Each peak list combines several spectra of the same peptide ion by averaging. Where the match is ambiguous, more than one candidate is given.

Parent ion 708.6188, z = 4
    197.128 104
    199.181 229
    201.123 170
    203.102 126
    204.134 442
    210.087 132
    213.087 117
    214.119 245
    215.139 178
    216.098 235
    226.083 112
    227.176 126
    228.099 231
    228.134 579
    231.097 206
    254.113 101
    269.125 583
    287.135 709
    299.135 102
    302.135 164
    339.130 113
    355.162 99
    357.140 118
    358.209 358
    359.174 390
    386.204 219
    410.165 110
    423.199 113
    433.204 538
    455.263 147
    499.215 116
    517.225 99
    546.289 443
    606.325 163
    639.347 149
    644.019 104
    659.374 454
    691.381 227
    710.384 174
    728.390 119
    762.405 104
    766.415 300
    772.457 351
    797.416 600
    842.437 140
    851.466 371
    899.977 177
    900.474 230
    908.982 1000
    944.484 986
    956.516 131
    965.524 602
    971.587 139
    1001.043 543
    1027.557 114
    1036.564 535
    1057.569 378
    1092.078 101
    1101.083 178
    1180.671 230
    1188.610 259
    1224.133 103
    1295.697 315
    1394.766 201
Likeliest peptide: ATNVGSTEAALN[Deamidated]GLHVDGTLHLLLGGDGK (0.99)
Chemical formula: C121H199N35O43 | Calculated monoisotopic mass: 2830.4461 Da | Share of listed intensity explained: 77% | Protein: UDP-N-acetylmuramoylalanine--D-glutamate ligase (murD, P14900) | Species: Escherichia coli | Order not fixed by the main ion series: A1-N3, G5-T7, G13-L14, G18-L20, G25-D27, G28-K29
Explained peaks: y18++ = 908.982, precursor+++ = 944.484, b3+ = 287.135, y19++ = 965.524, b3-H2O+ = 269.125, internal LGG = 228.134, y20++ = 1001.043, y5+ = 433.204, y21++ = 1036.564, y7+ = 659.374, y6+ = 546.289, y2+ = 204.134, y17++ = 851.466, a4+ = 358.209, y8+ = 772.457, y13+ = 1295.697, y15++ = 766.415, internal NV = 214.119, internal TN = 216.098, y18-NH3++ = 900.474, y12+ = 1180.671, internal LL-CO = 199.181, y21+++ = 691.381, b4+ = 386.204, internal TE = 231.097, y14+ = 1394.766, internal TL = 215.139, y22++ = 1101.083, y18-H2O++ = 899.977, y3-NH3+ = 302.135, y18+++ = 606.325, y13-H2O++ = 639.347, y9++ = 455.263, y19-H2O++ = 956.516, internal TE-CO = 203.102, internal LL = 227.176, internal TE-H2O = 213.087, y21-H2O++ = 1027.557, internal N[Deamidated]GLH = 423.199, y19+++ = 644.019, internal TL-H2O = 197.128, y22-H2O++ = 1092.078

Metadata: Sampled organism(s): Escherichia coli. Fragmentation = HCD.